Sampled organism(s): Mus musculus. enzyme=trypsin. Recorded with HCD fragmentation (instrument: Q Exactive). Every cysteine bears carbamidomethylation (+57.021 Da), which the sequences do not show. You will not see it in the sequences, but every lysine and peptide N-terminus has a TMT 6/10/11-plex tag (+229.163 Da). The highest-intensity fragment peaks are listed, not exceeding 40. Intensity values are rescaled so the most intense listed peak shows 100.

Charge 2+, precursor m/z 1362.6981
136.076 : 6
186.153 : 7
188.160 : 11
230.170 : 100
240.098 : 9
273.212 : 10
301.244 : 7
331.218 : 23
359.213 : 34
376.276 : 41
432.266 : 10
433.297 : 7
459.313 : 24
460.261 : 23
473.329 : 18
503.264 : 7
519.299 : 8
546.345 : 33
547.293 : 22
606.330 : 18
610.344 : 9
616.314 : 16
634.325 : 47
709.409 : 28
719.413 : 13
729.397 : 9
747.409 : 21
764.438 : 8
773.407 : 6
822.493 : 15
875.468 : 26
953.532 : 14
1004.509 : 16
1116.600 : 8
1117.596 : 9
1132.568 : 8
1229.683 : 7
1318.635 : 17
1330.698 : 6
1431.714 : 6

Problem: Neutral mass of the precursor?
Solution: A neutral mass of 2723.382 Da follows from (m/z − 1.00728) × 2.

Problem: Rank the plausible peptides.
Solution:
#1 ETSSLQEQADILYMLYSM[Oxidation]K, 99%

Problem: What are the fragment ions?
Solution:
y1 376.276
y3 610.344
y4 773.407
b1 359.213
b2 460.261
b3 547.293
b4 634.325
b5 747.409
b6 875.468
b7 1004.509
b8 1132.568
b10 1318.635
b11 1431.714
y2-CH4SO 459.313
y3-CH4SO 546.345
y4-CH4SO 709.409
y5-CH4SO 822.493
y6-CH4SO 953.532
y7-CH4SO 1116.600
y8-CH4SO 1229.683
b4-H2O 616.314
b5-H2O 729.397
a1 331.218
a2 432.266
a3 519.299
a4 606.330
a5 719.413
p-CH4SO++ 1330.698
immonium Y 136.076
cleaved tag 230.170
y7-CH4SO isotope 1117.596

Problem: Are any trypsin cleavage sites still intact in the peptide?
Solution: Count: 0.

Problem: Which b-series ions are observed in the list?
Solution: b1, b2, b3, b4, b5, b6, b7, b8, b10 and b11.

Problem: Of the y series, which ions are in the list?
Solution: y1, y3 and y4.